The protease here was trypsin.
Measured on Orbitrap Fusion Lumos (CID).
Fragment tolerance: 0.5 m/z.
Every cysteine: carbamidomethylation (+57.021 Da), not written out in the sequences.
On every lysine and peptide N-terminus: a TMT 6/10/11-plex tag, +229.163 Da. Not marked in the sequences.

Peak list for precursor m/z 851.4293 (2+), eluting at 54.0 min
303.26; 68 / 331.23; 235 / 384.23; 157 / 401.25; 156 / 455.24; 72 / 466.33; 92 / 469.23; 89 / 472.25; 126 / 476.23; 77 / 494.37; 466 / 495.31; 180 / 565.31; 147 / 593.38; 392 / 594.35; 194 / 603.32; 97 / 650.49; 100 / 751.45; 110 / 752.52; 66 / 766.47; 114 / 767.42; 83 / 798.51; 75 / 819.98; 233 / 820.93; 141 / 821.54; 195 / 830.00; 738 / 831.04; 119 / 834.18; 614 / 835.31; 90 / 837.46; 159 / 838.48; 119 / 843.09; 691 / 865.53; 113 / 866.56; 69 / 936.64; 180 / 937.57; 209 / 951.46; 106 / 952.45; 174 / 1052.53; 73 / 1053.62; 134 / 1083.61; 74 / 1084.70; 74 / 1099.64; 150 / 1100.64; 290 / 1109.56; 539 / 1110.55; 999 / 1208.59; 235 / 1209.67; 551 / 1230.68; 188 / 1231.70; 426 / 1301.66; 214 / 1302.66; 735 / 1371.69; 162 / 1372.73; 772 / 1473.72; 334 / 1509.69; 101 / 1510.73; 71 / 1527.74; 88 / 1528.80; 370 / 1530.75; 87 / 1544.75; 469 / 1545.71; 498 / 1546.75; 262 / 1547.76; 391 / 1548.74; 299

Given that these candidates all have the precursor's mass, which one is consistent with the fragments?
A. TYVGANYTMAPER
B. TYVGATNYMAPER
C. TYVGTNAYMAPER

Pick C, TYVGTNAYMAPER. b and y ions matched to peaks: 16 for A, 17 for B and 22 for C.

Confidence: 99%
Annotated peaks: a1 = 303.26; b1 = 331.23; y3 = 401.25; y4-NH3 = 455.24; a2 = 466.33; y4 = 472.25; b2 = 494.37; b2 13C = 495.31; a3 = 565.31; b3 = 593.38; b3 13C = 594.35; y5 = 603.32; b4 = 650.49; b5 = 751.45; b5 13C = 752.52; y6 = 766.47; y7 = 837.46; b6 = 865.53; b6 13C = 866.56; b7 = 936.64; y8 = 951.46; y9 = 1052.53; b8 = 1099.64; y10 = 1109.56; y11 = 1208.59; b9 = 1230.68; b10 = 1301.66; y12 = 1371.69; b12-H2O = 1509.69; b12 = 1527.74